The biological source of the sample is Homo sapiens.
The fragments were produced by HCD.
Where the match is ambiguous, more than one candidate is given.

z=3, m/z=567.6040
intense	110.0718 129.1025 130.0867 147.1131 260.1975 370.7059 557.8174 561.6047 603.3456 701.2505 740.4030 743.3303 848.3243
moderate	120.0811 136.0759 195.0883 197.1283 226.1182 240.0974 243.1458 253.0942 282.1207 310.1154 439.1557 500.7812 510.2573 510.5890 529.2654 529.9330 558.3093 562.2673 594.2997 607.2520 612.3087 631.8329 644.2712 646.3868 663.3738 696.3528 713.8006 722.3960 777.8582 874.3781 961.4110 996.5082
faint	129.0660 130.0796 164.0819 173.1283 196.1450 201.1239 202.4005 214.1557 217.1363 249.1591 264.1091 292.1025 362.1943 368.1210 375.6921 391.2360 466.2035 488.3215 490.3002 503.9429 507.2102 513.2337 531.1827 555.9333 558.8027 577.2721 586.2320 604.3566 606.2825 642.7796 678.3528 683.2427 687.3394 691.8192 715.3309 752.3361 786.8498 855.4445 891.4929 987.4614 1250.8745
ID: N(deam)GHEFDFIHDVNKK (high, 99%)
Calculated monoisotopic mass: 1699.7954 Da
Bond coverage: 12 of 13
Source protein: Lactadherin (MFGE8, Q08431)
Observed mass: 1699.790 Da
Peak assignments:
147.1131  y1 +K
488.3215  y4 +VNK
603.3456  y5 +D
740.4030  y6 +H
370.7059  y6^2
500.7812  y8^2 +FI
631.8329  y10^2 +FD
696.3528  y11^2 +E
510.2573  y12^3 +H
529.2654  y13^3 +G
310.1154  b3 +N(deam)GH
439.1557  b4 +E
586.2320  b5 +F
701.2505  b6 +D
848.3243  b7 +F
961.4110  b8 +I
607.2520  b10^2 +HD
713.8006  b12^2 +VN
777.8582  b13^2 +K
129.1025  y1-18
130.0867  y1-17
722.3960  y6-18
362.1943  y6-17^2
687.3394  y11-18^2
292.1025  b3-18
683.2427  b6-18
282.1207  a3
561.6047  prec-18^3
195.0883  int. GH
243.1458  int. NK
253.0942  int. HD
466.2035  int. HDVN
110.0718  Imm-H
120.0811  Imm-F
510.5890  y12^3 isotope